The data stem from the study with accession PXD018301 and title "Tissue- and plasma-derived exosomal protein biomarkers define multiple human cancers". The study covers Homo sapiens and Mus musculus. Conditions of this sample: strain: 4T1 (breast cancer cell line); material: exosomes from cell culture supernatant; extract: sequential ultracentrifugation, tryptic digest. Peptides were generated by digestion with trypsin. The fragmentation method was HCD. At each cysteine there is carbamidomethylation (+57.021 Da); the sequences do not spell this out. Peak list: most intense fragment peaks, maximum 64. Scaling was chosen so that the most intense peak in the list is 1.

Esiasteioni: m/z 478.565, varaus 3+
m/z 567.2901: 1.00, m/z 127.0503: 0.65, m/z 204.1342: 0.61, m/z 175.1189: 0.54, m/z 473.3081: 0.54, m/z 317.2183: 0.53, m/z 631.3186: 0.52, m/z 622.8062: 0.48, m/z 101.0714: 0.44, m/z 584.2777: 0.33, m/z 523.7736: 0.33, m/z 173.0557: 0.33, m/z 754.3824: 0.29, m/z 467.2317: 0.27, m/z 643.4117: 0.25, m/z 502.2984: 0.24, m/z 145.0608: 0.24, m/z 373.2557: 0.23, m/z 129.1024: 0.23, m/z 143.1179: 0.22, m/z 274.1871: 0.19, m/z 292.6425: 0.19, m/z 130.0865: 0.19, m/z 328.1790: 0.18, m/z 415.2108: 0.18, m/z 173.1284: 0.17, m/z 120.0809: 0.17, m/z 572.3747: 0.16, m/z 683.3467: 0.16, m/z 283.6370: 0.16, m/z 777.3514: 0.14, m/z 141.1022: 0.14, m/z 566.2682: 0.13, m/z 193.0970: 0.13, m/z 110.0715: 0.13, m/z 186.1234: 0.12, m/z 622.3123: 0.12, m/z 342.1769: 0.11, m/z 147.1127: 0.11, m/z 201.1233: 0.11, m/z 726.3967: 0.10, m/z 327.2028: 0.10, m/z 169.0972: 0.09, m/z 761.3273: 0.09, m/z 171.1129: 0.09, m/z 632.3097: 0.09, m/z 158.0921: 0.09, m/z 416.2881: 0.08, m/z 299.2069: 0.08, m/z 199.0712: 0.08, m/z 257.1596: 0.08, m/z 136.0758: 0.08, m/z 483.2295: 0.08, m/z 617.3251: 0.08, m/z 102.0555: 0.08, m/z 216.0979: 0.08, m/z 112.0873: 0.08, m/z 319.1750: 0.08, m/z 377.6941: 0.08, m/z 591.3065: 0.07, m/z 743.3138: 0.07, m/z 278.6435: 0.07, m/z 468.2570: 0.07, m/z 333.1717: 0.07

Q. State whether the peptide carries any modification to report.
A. No, none to report.

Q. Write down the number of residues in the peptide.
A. A total of 12 residues.

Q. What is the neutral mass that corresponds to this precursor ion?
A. M = (m/z − 1.00728) × 3 = 1432.673 Da.

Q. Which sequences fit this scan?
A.
  GDQSLRCDEVVR - 99%

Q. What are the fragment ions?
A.
101.0714  imm(Q)
102.0555  imm(E)
112.0873  imm(R-NH3)
145.0608  a2
158.0921  y1-NH3
173.0557  b2
175.1189  y1
257.1596  y2-NH3
274.1871  y2
373.2557  y3
467.2317  y7++
502.2984  y4
523.7736  y8++
567.2901  y9++
617.3251  y5
622.3123  y10-H2O++
622.8062  y10-NH3++
631.3186  y10++
777.3514  y6

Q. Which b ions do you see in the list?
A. b2.

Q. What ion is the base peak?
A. m/z 567.2901 represents y9++, namely the last 9 residues (SLRCDEVVR), charge 2+.

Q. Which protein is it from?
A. Tumor-associated calcium signal transducer 2 (Tacstd2, Q8BGV3, Mus musculus), residues 133 to 144.